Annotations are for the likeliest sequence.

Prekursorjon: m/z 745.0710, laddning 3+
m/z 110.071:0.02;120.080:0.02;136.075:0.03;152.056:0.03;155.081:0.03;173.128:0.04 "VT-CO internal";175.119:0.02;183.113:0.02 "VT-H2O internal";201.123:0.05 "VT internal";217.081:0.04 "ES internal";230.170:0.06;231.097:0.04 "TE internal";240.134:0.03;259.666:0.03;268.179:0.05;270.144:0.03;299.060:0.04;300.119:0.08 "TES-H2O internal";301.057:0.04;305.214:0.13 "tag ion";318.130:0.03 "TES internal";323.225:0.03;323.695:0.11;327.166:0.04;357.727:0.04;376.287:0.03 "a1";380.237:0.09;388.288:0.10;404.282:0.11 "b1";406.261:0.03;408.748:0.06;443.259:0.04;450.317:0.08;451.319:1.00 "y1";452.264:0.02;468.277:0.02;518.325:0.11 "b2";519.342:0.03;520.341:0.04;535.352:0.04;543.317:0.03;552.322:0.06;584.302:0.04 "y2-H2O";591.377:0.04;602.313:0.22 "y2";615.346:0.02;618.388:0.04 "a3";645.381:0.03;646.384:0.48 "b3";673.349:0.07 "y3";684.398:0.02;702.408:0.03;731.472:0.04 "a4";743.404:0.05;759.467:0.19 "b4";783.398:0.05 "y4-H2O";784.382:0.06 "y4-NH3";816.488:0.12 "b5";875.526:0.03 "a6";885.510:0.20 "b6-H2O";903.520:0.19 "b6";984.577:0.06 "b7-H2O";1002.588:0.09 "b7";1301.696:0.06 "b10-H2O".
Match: [+304.2071]-VNQIGSVTESLQAC[+47.9847]K[+304.2071]
How sure: 70%
Could also be: [+304.2071]-VNQIGSVTESIQAC[+47.9847]K[+304.2071] (15%)
The sequence fits with Ile and with Leu.
Neutral mass: 2232.191 Da

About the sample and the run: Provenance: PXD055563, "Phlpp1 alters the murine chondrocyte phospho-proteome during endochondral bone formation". Sample from Mus musculus. Recorded for this sample: material: chondrocytes; extract: phosphopeptide enriched (Fe-NTA); fraction: 04. Proteins were cut into peptides with trypsin. Acquired on Orbitrap Fusion Lumos.